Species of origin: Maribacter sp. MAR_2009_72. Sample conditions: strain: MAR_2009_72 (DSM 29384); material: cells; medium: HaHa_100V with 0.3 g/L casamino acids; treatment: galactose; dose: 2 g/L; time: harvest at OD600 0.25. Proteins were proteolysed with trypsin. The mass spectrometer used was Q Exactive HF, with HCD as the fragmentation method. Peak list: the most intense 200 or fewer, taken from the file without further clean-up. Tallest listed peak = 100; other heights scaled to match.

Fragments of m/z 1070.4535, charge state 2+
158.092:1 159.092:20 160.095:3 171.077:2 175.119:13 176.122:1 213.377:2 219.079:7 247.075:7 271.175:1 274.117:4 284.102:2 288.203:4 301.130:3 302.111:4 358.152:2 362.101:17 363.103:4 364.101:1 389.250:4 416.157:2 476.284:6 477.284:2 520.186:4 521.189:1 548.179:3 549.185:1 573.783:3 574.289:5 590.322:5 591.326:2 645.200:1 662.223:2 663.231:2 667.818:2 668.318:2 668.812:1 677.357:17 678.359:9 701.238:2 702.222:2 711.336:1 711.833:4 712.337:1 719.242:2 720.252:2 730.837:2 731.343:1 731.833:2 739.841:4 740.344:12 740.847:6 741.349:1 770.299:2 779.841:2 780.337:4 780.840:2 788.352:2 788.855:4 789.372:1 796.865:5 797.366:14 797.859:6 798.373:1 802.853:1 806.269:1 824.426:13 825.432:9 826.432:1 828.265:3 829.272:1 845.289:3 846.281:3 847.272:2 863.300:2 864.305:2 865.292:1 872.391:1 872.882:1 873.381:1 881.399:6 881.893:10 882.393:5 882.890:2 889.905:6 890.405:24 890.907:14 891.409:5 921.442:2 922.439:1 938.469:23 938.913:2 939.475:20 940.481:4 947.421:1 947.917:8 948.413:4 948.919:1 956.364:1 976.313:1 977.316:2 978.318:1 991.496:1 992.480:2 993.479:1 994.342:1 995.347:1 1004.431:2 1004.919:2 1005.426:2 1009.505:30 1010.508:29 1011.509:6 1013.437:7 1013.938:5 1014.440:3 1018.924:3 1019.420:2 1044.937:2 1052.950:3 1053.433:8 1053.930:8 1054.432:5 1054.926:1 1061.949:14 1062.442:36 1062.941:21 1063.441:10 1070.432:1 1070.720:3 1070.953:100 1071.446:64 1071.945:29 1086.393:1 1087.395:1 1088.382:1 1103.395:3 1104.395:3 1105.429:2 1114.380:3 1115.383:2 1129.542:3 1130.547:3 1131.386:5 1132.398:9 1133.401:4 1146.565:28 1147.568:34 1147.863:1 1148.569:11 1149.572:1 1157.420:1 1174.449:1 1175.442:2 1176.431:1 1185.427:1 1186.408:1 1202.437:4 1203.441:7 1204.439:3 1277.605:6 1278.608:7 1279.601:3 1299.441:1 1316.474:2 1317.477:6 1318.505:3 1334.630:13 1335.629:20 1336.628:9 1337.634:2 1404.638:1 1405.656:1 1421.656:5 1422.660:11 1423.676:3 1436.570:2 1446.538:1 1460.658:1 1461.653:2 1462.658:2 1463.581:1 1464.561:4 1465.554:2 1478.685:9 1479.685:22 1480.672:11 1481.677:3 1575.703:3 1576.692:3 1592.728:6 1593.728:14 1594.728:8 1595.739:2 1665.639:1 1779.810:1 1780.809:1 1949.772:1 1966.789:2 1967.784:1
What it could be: {"DMDWNGSGMHANFSNSTLR": "99%"}
Elemental formula: C88H130N28O31S2; Matched intensity: 49%; Bonds covered: 17 of 18; Measured neutral mass: 2138.892 Da
Fragment matches:
175.119: y1
288.203: y2
389.250: y3
476.284: y4
590.322: y5
677.357: y6
824.426: y7
938.469: y8
1009.505: y9
1146.565: y10
573.783: y10^2+
1277.605: y11
1334.630: y12
667.818: y12^2+
1421.656: y13
711.336: y13^2+
1478.685: y14
739.841: y14^2+
1592.728: y15
796.865: y15^2+
889.905: y16^2+
947.421: y17^2+
247.075: b2
362.101: b3
548.179: b4
662.223: b5
719.242: b6
806.269: b7
863.300: b8
994.342: b9
1131.386: b10
1202.437: b11
1316.474: b12
158.092: y1-17
271.175: y2-17
921.442: y8-17
991.496: y9-18
992.480: y9-17
1129.542: y10-17
1404.638: y13-17
1460.658: y14-18
1461.653: y14-17
730.837: y14-18^2+
1575.703: y15-17
788.352: y15-17^2+
881.399: y16-17^2+
938.913: y17-17^2+
1004.431: y18-17^2+
645.200: b5-17
701.238: b6-18
702.222: b6-17
845.289: b8-18
846.281: b8-17
977.316: b9-17
1114.380: b10-17
1299.441: b12-17
219.079: a2
520.186: a4
1061.949: prec-17^2+
274.117: internal-DW-28
301.130: internal-WN
302.111: internal-DW
358.152: internal-WNG
416.157: internal-DWN
159.092: Imm-W
160.095: Imm-W M+1
176.122: y1 M+1
363.103: b3 M+1
477.284: y4 M+1
521.189: a4 M+1
549.185: b4 M+1
591.326: y5 M+1
663.231: b5 M+1
668.318: y12^2+ M+1
678.359: y6 M+1
731.343: y14-18^2+ M+1
788.855: y15-17^2+ M+1
825.432: y7 M+1
826.432: y7 M+2
864.305: b8 M+1
881.893: y16-17^2+ M+1
882.393: y16-17^2+ M+2
882.890: y16-17^2+ M+3
922.439: y8-17 M+1
939.475: y8 M+1
940.481: y8 M+2
978.318: b9-17 M+1
993.479: y9-17 M+1
995.347: b9 M+1
1010.508: y9 M+1
1011.509: y9 M+2
1115.383: b10-17 M+1
1130.547: y10-17 M+1
1147.568: y10 M+1
1148.569: y10 M+2
1149.572: y10 M+3
1278.608: y11 M+1
1279.601: y11 M+2
1335.629: y12 M+1
1336.628: y12 M+2
1337.634: y12 M+3
1462.658: y14-17 M+1